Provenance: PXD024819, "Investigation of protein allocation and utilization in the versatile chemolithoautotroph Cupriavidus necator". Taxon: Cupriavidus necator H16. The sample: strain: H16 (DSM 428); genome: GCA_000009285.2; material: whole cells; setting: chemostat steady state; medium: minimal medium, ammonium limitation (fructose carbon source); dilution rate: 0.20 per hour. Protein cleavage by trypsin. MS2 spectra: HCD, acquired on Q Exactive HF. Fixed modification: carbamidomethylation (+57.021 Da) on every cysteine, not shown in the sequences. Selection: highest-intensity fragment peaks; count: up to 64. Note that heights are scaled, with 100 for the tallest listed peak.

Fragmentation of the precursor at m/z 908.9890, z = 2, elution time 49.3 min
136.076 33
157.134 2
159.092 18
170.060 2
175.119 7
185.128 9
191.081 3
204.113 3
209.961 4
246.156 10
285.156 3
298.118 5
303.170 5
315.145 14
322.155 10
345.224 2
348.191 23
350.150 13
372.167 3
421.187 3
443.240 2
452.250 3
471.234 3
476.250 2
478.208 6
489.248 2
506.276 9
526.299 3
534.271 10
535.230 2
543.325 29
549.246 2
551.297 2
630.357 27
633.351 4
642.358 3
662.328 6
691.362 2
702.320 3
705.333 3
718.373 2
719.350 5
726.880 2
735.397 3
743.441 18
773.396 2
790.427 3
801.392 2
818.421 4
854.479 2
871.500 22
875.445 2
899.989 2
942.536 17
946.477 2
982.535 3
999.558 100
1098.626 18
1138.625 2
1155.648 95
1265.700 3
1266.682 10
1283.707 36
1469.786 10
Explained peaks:
ion	m/z
y1 +R	175.119
y2 +A	246.156
y3 +V	345.224
y5 +PT	543.325
y6 +S	630.357
y7 +L	743.441
y8 +Q	871.500
y9 +A	942.536
y10 +G	999.558
y11 +V	1098.626
y12 +G	1155.648
y13 +Q	1283.707
y13++	642.358
y14 +W	1469.786
y14++	735.397
b2 +LA	185.128
b3 +Y	348.191
b4 +W	534.271
b5 +Q	662.328
b6 +G	719.350
b7 +V	818.421
b8 +G	875.445
b9 +A	946.477
y5-NH3	526.299
y8-NH3	854.479
y10-NH3	982.535
y12-NH3	1138.625
y13-H2O	1265.700
y13-NH3	1266.682
y13-H2O++	633.351
y14-NH3++	726.880
b6-NH3	702.320
b7-NH3	801.392
a2	157.134
a4	506.276
a7	790.427
precursor-H2O++	899.989
QGV internal	285.156
WQ internal	315.145
YW-CO internal	322.155
YW internal	350.150
WQG internal	372.167
AYW internal	421.187
WQGV internal	471.234
YWQ internal	478.208
YWQG internal	535.230
AYWQ internal	549.246
Y immonium	136.076
W immonium	159.092
ID: LAYWQGVGAQLSPTVAR
How sure: very strong
Modified residues: none
Chemical formula: C83H129N23O23
Calculated mass: 1815.9632 Da
Error: +0.2 ppm
Matched intensity: 94%
Protein match: Small ribosomal subunit protein bS16 (rpsP, Q0KD81)
Residues: 57-73
Order not fixed by the main ion series: L1-A2, P13-T14